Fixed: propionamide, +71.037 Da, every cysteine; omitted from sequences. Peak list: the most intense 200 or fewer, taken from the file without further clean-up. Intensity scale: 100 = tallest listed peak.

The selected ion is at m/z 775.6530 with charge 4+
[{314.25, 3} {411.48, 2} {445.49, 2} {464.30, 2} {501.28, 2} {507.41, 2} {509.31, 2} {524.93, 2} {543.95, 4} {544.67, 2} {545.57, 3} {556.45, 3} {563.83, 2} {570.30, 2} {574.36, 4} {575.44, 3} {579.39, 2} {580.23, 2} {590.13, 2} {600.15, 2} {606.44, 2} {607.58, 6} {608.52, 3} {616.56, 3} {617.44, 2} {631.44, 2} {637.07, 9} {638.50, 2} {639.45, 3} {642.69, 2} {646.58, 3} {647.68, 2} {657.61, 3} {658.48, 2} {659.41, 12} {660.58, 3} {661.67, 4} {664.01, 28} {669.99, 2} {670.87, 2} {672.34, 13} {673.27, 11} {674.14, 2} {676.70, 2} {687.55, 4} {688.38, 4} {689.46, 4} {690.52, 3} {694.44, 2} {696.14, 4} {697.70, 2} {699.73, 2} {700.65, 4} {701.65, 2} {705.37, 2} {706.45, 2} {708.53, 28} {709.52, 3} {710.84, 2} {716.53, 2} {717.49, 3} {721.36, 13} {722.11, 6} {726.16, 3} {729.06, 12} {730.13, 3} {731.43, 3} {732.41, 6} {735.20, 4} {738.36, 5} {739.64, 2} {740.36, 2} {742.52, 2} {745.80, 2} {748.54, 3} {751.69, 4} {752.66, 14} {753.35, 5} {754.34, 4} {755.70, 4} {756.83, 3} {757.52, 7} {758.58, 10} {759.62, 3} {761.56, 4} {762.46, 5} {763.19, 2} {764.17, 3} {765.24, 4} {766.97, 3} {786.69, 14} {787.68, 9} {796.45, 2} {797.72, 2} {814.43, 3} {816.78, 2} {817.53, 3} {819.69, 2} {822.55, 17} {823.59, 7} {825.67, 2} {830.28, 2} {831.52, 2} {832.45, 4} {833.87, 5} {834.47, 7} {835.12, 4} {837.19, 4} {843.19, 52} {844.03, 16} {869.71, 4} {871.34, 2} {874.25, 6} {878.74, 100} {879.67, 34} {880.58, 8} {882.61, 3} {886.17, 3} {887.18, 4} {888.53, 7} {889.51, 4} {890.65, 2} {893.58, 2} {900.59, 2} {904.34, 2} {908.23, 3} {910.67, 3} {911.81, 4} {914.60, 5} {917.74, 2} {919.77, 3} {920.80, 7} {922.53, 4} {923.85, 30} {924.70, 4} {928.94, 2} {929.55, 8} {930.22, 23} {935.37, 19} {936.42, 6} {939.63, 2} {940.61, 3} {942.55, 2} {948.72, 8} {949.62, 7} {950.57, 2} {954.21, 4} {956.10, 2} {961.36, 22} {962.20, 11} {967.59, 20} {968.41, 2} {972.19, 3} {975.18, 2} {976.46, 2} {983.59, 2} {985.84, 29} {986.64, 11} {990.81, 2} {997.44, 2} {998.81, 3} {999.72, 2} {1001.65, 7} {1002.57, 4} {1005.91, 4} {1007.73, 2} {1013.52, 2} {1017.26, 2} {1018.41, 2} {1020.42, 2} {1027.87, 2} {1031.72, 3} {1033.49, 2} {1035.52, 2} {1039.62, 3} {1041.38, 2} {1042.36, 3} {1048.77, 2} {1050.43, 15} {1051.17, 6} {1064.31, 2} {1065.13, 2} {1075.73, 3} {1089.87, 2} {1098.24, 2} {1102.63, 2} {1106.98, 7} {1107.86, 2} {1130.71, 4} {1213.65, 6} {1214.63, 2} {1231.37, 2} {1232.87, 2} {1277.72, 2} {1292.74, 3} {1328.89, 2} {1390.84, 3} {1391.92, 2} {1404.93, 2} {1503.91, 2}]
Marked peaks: 817.53 is y7, 637.07 is y11^2, 729.06 is y13^2 +IA, 786.69 is y14^2 +D, 843.19 is y15^2 +L, 878.74 is y16^2 +A, 935.37 is y17^2 +L, 985.84 is y18^2 +T, 1050.43 is y19^2 +E, 967.59 is y26^3, 314.25 is b3 +SLI, 888.53 is b8, 1001.65 is b9 +I, 708.53 is b13^2, 822.55 is b15^2 +LD, 889.51 is b8 M+1, 1002.57 is b9 M+1
Interpretation: SLIMEDAQIETLALDIADALRQDQLDAK (99%)
Modified residues: none; Monoisotopic mass: 3098.5805 Da; Error: +0.8 ppm; Bond coverage: 12 of 27; Neutral mass: 3098.583 Da; Residues whose order the peaks leave open: S1-L2, M4-Q8, I16-A17, D18-R21, Q22-K28

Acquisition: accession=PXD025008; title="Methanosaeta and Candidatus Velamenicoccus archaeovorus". Sample details: run type: fraction series; organism: Methanosaeta and Candidatus Velamenicoccus archaeovorus (enrichment culture); material: cells; medium: methanogenic medium with limonene as carbon source; extract: 10 000 S pellet (10kS cells); fraction: gel slice 10. Enzyme: trypsin. Instrument used: LTQ Orbitrap Velos. Fragmentation used: CID. Expect fragment mass errors of up to 0.5 m/z.